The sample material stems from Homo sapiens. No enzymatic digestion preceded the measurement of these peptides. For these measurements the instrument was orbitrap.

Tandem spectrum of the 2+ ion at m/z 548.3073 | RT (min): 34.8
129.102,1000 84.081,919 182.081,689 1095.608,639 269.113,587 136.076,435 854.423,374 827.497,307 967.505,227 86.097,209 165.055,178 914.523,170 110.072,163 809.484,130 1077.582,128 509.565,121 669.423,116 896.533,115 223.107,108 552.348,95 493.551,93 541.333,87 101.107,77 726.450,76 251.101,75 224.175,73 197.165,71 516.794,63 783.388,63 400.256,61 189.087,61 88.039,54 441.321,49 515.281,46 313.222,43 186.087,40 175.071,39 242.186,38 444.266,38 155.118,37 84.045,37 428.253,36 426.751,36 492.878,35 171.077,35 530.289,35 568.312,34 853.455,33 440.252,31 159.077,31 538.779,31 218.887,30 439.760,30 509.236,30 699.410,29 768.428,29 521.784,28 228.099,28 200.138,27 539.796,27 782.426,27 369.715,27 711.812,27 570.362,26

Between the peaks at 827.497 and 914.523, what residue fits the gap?
They sit 87.026 apart, and that matches serine (S) (residue mass 87.032).

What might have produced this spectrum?
KLAKEVGTSY (prob. 99%)

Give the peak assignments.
{"immonium K-NH3": 84.08, "y1": 182.08, "precursor": 1095.61, "y2": 269.11, "immonium Y": 136.08, "y8": 854.42, "b8": 827.50, "y9": 967.51, "immonium L/I": 86.10, "b9": 914.52, "b8-H2O": 809.48, "b6": 669.42, "b5-H2O": 552.35, "a1": 101.11, "b7": 726.45, "y2-H2O": 251.10, "b2-H2O": 224.18, "y7": 783.39, "int. TS": 189.09, "b4": 441.32, "b3": 313.22, "b2": 242.19, "immonium E-H2O": 84.05, "int. AKEV": 428.25, "int. TS-H2O": 171.08, "int. GT": 159.08, "int. AK": 200.14, "precursor-NH3^2+": 539.80, "b5": 570.36}

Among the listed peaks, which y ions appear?
y1, y2, y7, y8 and y9.

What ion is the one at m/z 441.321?
m/z 441.321 is labelled b4, which refers to the first 4 residues (KLAK), charge 1+.